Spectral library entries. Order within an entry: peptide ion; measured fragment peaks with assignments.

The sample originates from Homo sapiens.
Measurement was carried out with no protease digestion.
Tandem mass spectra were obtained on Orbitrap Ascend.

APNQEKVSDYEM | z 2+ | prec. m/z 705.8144
112.051 6
118.123 5
129.102 9
133.032 7
136.062 16
136.076 60 imm. Y
141.102 13 a2
150.059 25 y1
152.057 25
169.097 11 b2
176.082 9
182.082 8
212.103 7 internal-PN
213.088 11
225.653 6
251.104 12
261.090 48 y2-H2O
265.118 15 internal-YE-CO
279.099 7 y2
293.114 24 internal-YE
323.088 6
330.061 6
333.155 10
340.162 10 internal-PNQ
372.150 7 internal-NQE
411.197 7 b4
462.189 7
463.220 16
468.731 6
469.207 15 internal-PNQE
470.227 15
485.237 13 b9++
495.169 11 internal-SDYE
521.247 6
540.242 23 b5
544.754 8
552.771 24
560.955 7
566.769 15 b10++
579.556 7
595.769 6
599.314 7
608.283 8
617.294 22
622.280 9 b11-H2O++
622.779 19 b11-NH3++
661.290 12 y11-H2O++
668.337 9 b6
687.331 78
688.244 7
722.335 12
767.407 23 b7
805.094 7
855.444 8
871.388 13 y7
951.456 15 b9-H2O
969.466 47 b9
1000.429 14 y8
1024.421 11
1132.526 60 b10
1242.531 31 y10
1261.568 100 b11
1339.584 79 y11
1392.600 17
Reliability: 0.99

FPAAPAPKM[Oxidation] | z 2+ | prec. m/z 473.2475
110.071 12
111.044 69
113.060 10
120.081 30 imm. F
125.060 6
129.055 12
129.102 23
131.070 9
133.032 8
133.086 83
136.076 26
141.102 15
150.058 14
151.097 12
155.070 43
166.053 25 y1
169.097 19
173.082 16
175.097 11
177.113 20
195.123 45
199.097 44
217.134 28 a2
226.155 36
235.119 10
237.091 8
239.149 29
240.134 46 internal-PAA
243.122 28
245.128 17 b2
247.111 11
265.122 6
273.112 18
279.144 9
283.175 17
287.150 19
316.166 19 b3
323.170 8
327.203 15 y3-CH4SO
331.176 7
359.209 16 a4
363.155 6
367.714 7
387.203 14 b4
391.201 88 y3
393.211 40
402.181 7
408.224 8 internal-PAAPA
455.132 7
455.175 15
455.248 10
462.240 9 y4
495.292 12 y5-CH4SO
555.294 7 b6
559.291 100 y5
603.285 8
630.328 26 y6
701.372 28 y7
780.448 8 b8
798.413 94 y8
808.364 11
847.394 7
881.418 40
927.411 13
Reliability: 0.99

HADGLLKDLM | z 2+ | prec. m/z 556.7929
110.072 22 imm. H
118.123 9
120.081 48
129.102 27
132.102 27
135.035 15
136.076 43
143.118 8
157.097 32
159.113 15
165.055 14
181.109 9 a2
182.081 40
185.092 19
201.124 23
203.067 8
209.104 25 b2
213.088 14
229.119 9
233.096 12
233.165 15
242.150 9
243.134 12
263.143 9 y2
297.109 18
300.120 16
304.616 14
354.116 26
370.089 11
371.156 15
416.719 11 b8-H2O++
428.252 12
468.270 11
474.679 8
478.209 18
491.210 13
494.236 10 b5
499.252 14
547.786 17 parent-H2O++
575.318 12
579.324 8 a6
598.285 10
607.318 35 b6
612.335 14
616.293 10
624.343 12
742.361 11
751.314 8
759.409 16
797.340 9
813.401 22
826.470 8
828.430 8
850.442 53 b8
882.314 8
894.384 29
904.479 14 y8
928.426 69
963.526 44 b9
975.525 8 y9
1024.562 8
1025.480 100
1067.581 32
1112.591 92
Reliability: 0.99

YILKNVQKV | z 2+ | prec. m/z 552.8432
110.071 1
112.051 2
118.123 2
120.081 2
129.102 18
133.086 1
136.076 17 imm. Y
152.057 2
184.074 2
186.124 1
212.103 5
229.130 14
229.154 2 y2-NH3
239.150 3
240.135 4
242.186 4 internal-LK
246.181 10 y2
249.160 39 a2
271.116 2
277.155 9 b2
283.177 1
288.135 1
342.178 2 internal-NVQ
356.229 2 y3-H2O
357.213 2 y3-NH3
358.227 1 y6++
370.207 2
374.240 2 y3
390.239 1 b3
406.255 1 y7-NH3++
408.221 1
455.297 2 y4-H2O
470.333 1
471.312 3 y8++
472.336 2
473.306 1 y4
481.185 2
534.270 1
535.164 2
535.210 2
554.893 2
566.331 3
581.341 2
583.358 5
587.352 6 y5
598.367 3
632.377 3 b5
694.425 3
697.433 1
711.449 11
715.446 10 y6
729.462 2
731.447 5 b6
793.498 2
797.903 2
810.518 2
811.502 3 y7-NH3
828.531 42 y7
842.477 5 b7-NH3
859.507 13 b7
941.614 3 y8
1005.610 13
1087.654 11
1104.678 100 parent
Reliability: 0.99